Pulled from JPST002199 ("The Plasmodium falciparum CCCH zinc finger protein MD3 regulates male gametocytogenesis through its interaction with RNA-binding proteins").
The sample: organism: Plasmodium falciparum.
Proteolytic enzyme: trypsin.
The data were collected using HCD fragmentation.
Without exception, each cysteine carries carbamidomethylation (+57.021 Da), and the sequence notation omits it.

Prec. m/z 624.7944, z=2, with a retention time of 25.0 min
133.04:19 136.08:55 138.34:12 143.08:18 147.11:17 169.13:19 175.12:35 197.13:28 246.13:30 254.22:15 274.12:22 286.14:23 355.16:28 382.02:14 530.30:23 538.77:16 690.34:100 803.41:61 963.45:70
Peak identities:
* 175.12 = y1+ +R
* 530.30 = y5+
* 690.34 = y6+ +C
* 803.41 = y7+ +I
* 963.45 = y8+ +C
* 538.77 = y9++ +I
* 286.14 = b3+ +GDI
* 143.08 = internal AA
* 246.13 = internal IC-CO
* 274.12 = internal IC
* 133.04 = immonium C(cam)
Peptide call: GDICICNAAVR
Confidence: 0.99
Formula: C49H85N17O17S2
Share of listed intensity explained: 69%
Backbone bonds with an ion: 6 of 10
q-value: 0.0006
Observed mass: 1247.574 Da
Order not shown by the fragments: G1-D2, N7-V10